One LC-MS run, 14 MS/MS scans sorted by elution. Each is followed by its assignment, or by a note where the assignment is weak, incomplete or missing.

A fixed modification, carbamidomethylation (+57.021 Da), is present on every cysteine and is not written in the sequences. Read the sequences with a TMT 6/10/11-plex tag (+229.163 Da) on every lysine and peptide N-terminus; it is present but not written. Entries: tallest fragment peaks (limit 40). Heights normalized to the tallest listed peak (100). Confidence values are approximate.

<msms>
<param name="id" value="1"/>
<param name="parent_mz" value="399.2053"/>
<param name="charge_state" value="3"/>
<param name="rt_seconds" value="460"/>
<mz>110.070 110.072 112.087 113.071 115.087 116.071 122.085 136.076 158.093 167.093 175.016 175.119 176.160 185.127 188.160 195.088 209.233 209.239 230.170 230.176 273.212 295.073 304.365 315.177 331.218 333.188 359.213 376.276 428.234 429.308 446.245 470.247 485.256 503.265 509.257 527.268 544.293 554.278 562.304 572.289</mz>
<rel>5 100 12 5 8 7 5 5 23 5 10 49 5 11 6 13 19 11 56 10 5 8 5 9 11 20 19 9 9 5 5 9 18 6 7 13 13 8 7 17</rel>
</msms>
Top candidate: no reliable match

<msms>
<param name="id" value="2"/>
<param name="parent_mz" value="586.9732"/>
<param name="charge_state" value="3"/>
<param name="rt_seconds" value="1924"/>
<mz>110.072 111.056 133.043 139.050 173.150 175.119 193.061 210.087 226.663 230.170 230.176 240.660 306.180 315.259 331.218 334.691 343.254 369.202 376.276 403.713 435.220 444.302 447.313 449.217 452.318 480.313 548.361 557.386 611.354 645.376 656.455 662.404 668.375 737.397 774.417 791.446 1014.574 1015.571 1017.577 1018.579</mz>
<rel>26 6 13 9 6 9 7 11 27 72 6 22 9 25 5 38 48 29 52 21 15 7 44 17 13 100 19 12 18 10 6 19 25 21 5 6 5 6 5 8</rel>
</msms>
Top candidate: IHMGS(-18.01)CAENTAK
Certainty: fairly high
Fragment assignments: 110.072 (imm. H); 133.043 (imm. C(cam)); 230.170 (tag ion); 240.660 (b2 2+); 306.180 (b3 2+); 315.259 (a1); 334.691 (b4 2+); 343.254 (b1); 369.202 (b5 2+); 376.276 (y1); 447.313 (y2); 449.217 (b6 2+); 452.318 (a2); 480.313 (b2); 548.361 (y3); 611.354 (b3); 645.376 (y4-NH3); 662.404 (y4); 668.375 (b4); 737.397 (b5); 774.417 (y5-NH3); 791.446 (y5)

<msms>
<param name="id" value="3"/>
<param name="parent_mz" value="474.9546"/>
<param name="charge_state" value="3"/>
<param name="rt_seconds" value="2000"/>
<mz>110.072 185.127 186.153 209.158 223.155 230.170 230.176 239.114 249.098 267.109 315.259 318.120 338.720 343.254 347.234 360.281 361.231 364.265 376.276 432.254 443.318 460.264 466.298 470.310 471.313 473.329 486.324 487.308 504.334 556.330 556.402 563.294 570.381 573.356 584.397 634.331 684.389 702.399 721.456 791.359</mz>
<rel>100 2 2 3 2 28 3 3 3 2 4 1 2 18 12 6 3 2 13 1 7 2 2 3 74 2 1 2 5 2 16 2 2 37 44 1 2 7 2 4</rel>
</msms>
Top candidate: LQLHES(-18.01)QK
Certainty: fairly high
Fragment assignments: 110.072 (imm. H); 230.170 (tag ion); 239.114 (internal-HE-CO); 249.098 (internal-HE-H2O); 267.109 (internal-HE); 315.259 (a1); 343.254 (b1); 361.231 (b4 2+); 376.276 (y1); 443.318 (a2); 460.264 (b6 2+); 471.313 (b2); 486.324 (y2-H2O); 487.308 (y2-NH3); 504.334 (y2); 556.330 (y3-NH3); 556.402 (a3); 573.356 (y3); 584.397 (b3); 684.389 (y4-H2O); 702.399 (y4); 721.456 (b4)

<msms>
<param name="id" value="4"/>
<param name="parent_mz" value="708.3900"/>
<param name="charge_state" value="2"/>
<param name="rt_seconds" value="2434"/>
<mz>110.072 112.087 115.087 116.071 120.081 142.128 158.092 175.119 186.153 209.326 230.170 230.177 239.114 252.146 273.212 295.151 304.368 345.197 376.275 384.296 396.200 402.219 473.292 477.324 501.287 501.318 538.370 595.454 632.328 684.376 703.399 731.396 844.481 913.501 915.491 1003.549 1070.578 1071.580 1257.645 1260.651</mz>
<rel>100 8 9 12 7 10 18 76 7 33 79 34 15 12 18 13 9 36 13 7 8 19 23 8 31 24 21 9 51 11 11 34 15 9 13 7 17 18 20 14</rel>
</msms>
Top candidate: DGVMVLSATHR with an M+1 precursor
Certainty: high
Fragment assignments: 110.072 (imm. H); 112.087 (imm. R-NH3); 158.092 (y1-NH3); 175.119 (y1); 230.170 (tag ion); 239.114 (internal-TH); 295.151 (y2-NH3); 345.197 (b1); 396.200 (y3-NH3); 402.219 (b2); 473.292 (a3); 501.287 (b3); 632.328 (b4); 684.376 (y6); 703.399 (a5); 731.396 (b5); 844.481 (b6); 913.501 (b7-H2O); 1070.578 (y10); 1071.580 (y10 M+1)

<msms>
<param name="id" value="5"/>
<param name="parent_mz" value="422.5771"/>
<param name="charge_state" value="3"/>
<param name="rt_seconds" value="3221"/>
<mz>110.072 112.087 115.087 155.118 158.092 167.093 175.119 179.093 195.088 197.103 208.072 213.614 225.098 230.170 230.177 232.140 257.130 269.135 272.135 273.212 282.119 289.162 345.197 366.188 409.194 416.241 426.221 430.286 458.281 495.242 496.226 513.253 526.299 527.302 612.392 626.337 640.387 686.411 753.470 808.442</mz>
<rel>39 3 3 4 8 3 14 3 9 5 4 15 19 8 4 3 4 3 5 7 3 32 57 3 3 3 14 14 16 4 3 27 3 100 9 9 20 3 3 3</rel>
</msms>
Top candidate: DLS(-18.01)LLSHGGR
Certainty: fairly high
Fragment assignments: 110.072 (imm. H); 112.087 (imm. R-NH3); 158.092 (y1-NH3); 167.093 (internal-HG-CO); 175.119 (y1); 195.088 (internal-HG); 197.103 (internal-SH-CO); 213.614 (y4 2+); 225.098 (internal-SH); 230.170 (tag ion); 232.140 (y2); 257.130 (y5 2+); 272.135 (y3-NH3); 282.119 (internal-SHG); 289.162 (y3); 345.197 (b1); 409.194 (y4-NH3); 426.221 (y4); 430.286 (a2); 458.281 (b2); 495.242 (y5-H2O); 496.226 (y5-NH3); 513.253 (y5); 527.302 (b3); 612.392 (a4); 626.337 (y6); 640.387 (b4); 753.470 (b5); 808.442 (y8)

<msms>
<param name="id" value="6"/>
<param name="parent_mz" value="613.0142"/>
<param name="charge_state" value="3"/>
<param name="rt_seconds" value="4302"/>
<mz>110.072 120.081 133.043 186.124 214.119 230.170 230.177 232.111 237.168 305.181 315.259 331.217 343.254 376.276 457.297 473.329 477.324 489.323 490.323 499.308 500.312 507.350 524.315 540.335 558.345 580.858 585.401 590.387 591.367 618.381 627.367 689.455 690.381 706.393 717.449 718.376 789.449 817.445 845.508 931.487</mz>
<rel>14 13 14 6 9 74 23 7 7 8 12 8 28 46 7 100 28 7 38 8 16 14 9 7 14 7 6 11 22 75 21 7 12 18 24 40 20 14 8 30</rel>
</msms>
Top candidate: LFQVQGTGAN(+0.98)NTK
Certainty: fairly high
Fragment assignments: 120.081 (imm. F); 230.170 (tag ion); 315.259 (a1); 343.254 (b1); 376.276 (y1); 477.324 (y2); 490.323 (b2); 590.387 (a3); 591.367 (y3); 618.381 (b3); 689.455 (a4); 706.393 (y4); 717.449 (b4); 845.508 (b5)

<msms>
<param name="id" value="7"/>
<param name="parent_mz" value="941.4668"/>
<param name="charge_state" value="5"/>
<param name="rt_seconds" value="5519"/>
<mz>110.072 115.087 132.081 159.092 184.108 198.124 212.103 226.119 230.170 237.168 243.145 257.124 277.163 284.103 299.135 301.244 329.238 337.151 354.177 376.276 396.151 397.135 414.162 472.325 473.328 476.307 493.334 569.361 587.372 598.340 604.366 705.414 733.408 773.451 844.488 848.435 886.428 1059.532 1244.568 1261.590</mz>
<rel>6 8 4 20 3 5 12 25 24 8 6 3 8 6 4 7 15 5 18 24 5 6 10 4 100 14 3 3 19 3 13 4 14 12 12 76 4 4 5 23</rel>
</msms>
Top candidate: VFQEDPNSDPQQPTFSLTAHLHQAHSQDVNCVAWNPK with an M+2 precursor
Certainty: fairly high
Fragment assignments: 110.072 (imm. H); 159.092 (imm. W); 184.108 (internal-PN-CO); 198.124 (internal-PQ-CO); 212.103 (internal-PN); 226.119 (internal-PQ); 230.170 (tag ion); 237.168 (y2 2+); 257.124 (internal-QQ); 299.135 (internal-PNS); 301.244 (a1); 329.238 (b1); 354.177 (internal-PQQ); 376.276 (y1); 414.162 (internal-DPNS); 473.328 (y2); 476.307 (b2); 569.361 (y3-H2O); 587.372 (y3); 604.366 (b3); 705.414 (a4); 733.408 (b4); 773.451 (y4); 844.488 (y5); 848.435 (b5); 1059.532 (b7); 1244.568 (b9-NH3); 1261.590 (b9)

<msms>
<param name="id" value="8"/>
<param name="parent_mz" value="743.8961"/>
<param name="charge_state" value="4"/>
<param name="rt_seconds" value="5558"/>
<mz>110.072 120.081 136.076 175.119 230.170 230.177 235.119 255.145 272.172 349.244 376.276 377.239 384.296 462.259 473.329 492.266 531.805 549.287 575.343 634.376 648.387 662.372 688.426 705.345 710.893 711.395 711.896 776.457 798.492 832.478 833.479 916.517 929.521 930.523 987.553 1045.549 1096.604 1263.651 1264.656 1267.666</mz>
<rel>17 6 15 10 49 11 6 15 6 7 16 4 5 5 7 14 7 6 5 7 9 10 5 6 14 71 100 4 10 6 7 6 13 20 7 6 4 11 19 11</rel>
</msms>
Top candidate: MQTDKPFDQ(+0.98)TTISLQMGTNK
Certainty: very low
Other candidates: MQTDKPFDQTTISLQ(+0.98)MGTNK, very low
The peaks do not settle the modification site.
Fragment assignments (first sequence): 120.081 (imm. F); 230.170 (tag ion); 376.276 (y1); 531.805 (b5 2+); 648.387 (y4); 705.345 (b4); 711.896 (y11 2+)

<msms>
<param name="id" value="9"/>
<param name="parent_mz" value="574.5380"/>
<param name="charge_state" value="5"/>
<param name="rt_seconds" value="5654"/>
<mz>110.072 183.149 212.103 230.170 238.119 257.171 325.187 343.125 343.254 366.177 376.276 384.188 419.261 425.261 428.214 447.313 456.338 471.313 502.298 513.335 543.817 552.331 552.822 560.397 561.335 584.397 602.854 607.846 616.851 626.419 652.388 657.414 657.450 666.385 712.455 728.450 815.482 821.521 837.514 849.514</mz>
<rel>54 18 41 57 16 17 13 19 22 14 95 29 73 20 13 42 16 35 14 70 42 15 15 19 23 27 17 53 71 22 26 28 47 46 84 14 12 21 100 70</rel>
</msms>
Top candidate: GLAIQHPGTQVLIGTDSIPNLHK with an M+1 precursor
Certainty: high
Fragment assignments: 110.072 (imm. H); 212.103 (internal-PN); 230.170 (tag ion); 257.171 (y2 2+); 325.187 (internal-IPN); 376.276 (y1); 384.188 (internal-PGTQ); 419.261 (y5 2+); 425.261 (b6 2+); 471.313 (b3); 502.298 (b8 2+); 513.335 (y2); 543.817 (b9-H2O 2+); 552.822 (b9 2+); 584.397 (b4); 607.846 (b10-H2O 2+); 616.851 (b10 2+); 626.419 (y3); 666.385 (b11 2+); 712.455 (b5); 821.521 (a6); 837.514 (y5); 849.514 (b6)

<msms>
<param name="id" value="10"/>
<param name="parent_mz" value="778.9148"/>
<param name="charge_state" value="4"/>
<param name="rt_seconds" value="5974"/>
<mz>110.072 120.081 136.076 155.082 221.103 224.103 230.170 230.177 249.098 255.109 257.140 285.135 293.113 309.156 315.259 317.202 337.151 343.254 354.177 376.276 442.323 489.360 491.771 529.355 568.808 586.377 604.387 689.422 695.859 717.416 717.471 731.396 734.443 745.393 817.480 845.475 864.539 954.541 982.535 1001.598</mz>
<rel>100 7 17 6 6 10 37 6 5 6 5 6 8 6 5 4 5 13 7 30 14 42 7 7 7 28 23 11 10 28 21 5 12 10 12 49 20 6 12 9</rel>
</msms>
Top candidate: LVSGMQHPGS(-18.01)AGGVYETTQHFIDIK
Certainty: fairly high
Fragment assignments: 110.072 (imm. H); 120.081 (imm. F); 136.076 (imm. Y); 155.082 (internal-PG); 224.103 (internal-PGS(-18.01)); 230.170 (tag ion); 255.109 (internal-GS(-18.01)AG); 257.140 (internal-HF-CO); 285.135 (internal-HF); 293.113 (internal-YE); 315.259 (a1); 343.254 (b1); 376.276 (y1); 442.323 (b2); 489.360 (y2); 491.771 (b7 2+); 529.355 (b3); 568.808 (b9 2+); 586.377 (b4); 604.387 (y3); 689.422 (a5); 695.859 (b13 2+); 717.416 (b5); 717.471 (y4); 745.393 (b14 2+); 817.480 (a6); 845.475 (b6); 864.539 (y5); 954.541 (a7); 982.535 (b7); 1001.598 (y6)

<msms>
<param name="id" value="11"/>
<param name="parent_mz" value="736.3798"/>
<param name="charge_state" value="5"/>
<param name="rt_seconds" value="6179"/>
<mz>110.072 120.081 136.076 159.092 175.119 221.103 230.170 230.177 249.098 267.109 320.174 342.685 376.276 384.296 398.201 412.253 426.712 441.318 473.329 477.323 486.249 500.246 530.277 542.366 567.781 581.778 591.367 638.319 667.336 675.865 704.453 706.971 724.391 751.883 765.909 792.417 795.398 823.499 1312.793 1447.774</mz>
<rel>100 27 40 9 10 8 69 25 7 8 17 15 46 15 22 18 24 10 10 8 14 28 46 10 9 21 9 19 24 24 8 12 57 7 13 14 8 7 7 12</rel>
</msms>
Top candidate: ANDHQGFYLLNSIIEHM(+15.99)PPESVDQYRK with an M+2 precursor
Certainty: fairly high
Fragment assignments: 110.072 (imm. H); 120.081 (imm. F); 136.076 (imm. Y); 230.170 (tag ion); 249.098 (internal-EH-H2O); 267.109 (internal-EH); 320.174 (internal-YR); 376.276 (y1); 398.201 (b5 2+); 412.253 (y4 2+); 426.712 (b6 2+); 500.246 (b7 2+); 530.277 (b3); 581.778 (b8 2+); 638.319 (b9 2+); 667.336 (b4); 675.865 (y9 2+); 724.391 (y10 2+); 751.883 (b11 2+); 795.398 (b5); 823.499 (y4); 1447.774 (y10)

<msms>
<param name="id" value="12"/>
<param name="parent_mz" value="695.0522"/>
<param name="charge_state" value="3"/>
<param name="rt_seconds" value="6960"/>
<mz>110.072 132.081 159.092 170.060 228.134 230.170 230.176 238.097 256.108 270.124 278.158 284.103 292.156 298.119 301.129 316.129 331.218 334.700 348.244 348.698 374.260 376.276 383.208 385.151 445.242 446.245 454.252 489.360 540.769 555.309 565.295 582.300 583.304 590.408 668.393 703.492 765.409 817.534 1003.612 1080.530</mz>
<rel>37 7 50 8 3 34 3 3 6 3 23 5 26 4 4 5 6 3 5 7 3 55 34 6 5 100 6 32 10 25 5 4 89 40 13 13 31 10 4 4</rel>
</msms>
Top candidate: TDHLS(-18.01)WEWNLTIK
Certainty: fairly high
Fragment assignments: 110.072 (imm. H); 159.092 (imm. W); 228.134 (internal-NL); 230.170 (tag ion); 238.097 (internal-S(-18.01)W-H2O); 256.108 (internal-S(-18.01)W); 292.156 (b3 2+); 298.119 (internal-WE-H2O); 301.129 (internal-WN); 316.129 (internal-WE); 331.218 (b1); 348.698 (b4 2+); 376.276 (y1); 383.208 (b5 2+); 385.151 (internal-S(-18.01)WE); 446.245 (b2); 489.360 (y2); 540.769 (b7 2+); 555.309 (a3); 565.295 (b3-H2O); 583.304 (b3); 590.408 (y3); 703.492 (y4); 765.409 (b5); 817.534 (y5); 1003.612 (y6); 1080.530 (b7)

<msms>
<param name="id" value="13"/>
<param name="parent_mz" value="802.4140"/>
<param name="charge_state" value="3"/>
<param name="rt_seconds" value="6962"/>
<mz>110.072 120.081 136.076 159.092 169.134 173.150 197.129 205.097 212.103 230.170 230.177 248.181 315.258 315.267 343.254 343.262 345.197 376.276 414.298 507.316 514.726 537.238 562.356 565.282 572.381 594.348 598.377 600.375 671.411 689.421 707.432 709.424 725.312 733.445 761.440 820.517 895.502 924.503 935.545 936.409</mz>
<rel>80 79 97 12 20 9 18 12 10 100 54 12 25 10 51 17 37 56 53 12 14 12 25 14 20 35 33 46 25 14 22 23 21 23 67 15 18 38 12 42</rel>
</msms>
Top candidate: N(+0.98)GYCPNHPVIQWFWK
Certainty: high
Fragment assignments: 110.072 (imm. H); 120.081 (imm. F); 136.076 (imm. Y); 159.092 (imm. W); 169.134 (internal-PV-CO); 197.129 (internal-PV); 212.103 (internal-PN); 230.170 (tag ion); 345.197 (b1); 376.276 (y1); 537.238 (b7 2+); 562.356 (y2); 565.282 (b3); 709.424 (y3); 725.312 (b4); 895.502 (y4); 936.409 (b6)

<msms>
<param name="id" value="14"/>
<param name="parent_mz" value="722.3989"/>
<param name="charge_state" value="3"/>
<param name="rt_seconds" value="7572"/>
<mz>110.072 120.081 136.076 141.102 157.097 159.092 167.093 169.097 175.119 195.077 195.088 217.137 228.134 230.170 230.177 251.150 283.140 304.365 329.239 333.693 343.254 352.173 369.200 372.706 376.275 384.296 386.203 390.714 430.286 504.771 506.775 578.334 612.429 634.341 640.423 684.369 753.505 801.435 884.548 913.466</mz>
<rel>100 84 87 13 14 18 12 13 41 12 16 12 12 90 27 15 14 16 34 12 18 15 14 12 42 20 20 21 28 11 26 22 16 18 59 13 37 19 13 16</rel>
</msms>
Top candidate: VTPLLMYSDLGYVIHGR with an M+2 precursor
Certainty: fairly high
Fragment assignments: 110.072 (imm. H); 136.076 (imm. Y); 167.093 (internal-HG-CO); 175.119 (y1); 195.088 (internal-HG); 230.170 (tag ion); 251.150 (internal-IH); 329.239 (b1); 352.173 (y3-NH3); 369.200 (y3); 430.286 (b2); 612.429 (a4); 640.423 (b4); 753.505 (b5); 801.435 (y7); 884.548 (b6)

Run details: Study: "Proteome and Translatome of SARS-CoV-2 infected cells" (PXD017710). Biological source: Homo sapiens. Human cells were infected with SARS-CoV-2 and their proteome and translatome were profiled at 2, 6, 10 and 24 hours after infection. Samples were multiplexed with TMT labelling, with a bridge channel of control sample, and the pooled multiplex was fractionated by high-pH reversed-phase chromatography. The sample: run type: fraction series; material: cells; fraction: 7. enzyme=trypsin. The mass spectrometer used was Q Exactive HF, with HCD as the fragmentation method.